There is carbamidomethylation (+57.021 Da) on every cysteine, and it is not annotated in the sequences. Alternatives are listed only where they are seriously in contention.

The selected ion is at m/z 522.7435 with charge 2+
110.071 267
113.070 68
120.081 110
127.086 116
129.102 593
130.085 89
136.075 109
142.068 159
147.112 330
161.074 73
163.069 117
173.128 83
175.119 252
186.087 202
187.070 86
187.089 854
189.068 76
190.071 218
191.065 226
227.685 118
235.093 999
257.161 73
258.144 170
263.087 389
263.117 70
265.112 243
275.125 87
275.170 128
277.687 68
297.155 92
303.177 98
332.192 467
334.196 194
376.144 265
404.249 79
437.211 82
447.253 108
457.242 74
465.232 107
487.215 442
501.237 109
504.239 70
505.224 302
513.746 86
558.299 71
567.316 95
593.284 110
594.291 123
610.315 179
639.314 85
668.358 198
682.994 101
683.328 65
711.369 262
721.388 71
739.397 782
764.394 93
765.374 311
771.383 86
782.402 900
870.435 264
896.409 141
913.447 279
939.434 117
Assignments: 147.112 y1, 447.253 y3, 610.315 y4, 711.369 y5, 782.402 y6, 913.447 y7, 263.087 b2, 129.102 y1-H2O, 130.085 y1-NH3, 258.144 y2-H2O, 593.284 y4-NH3, 764.394 y6-H2O, 765.374 y6-NH3, 896.409 y7-NH3, 235.093 a2, 136.075 imm. Y
Possible identities:
1) MMATYK[+43.0058]EK 0.90
Modified residues: carbamylation on K6 | Molecular formula: C44H73N11O14S2 | Protein: Succinate dehydrogenase [ubiquinone] iron-sulfur subunit, mitochondrial (SDHB, P21912) | Species: Homo sapiens | Neutral mass: 1043.472 Da | Order taken from the database: K6-E7

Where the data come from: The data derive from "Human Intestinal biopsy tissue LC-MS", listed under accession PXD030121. Species sampled: Homo sapiens. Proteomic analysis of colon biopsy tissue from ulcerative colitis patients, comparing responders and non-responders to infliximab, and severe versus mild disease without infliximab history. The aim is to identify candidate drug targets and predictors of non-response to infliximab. Digest: trypsin. The fragmentation method was HCD, and the measurements were made on Orbitrap Exploris 480.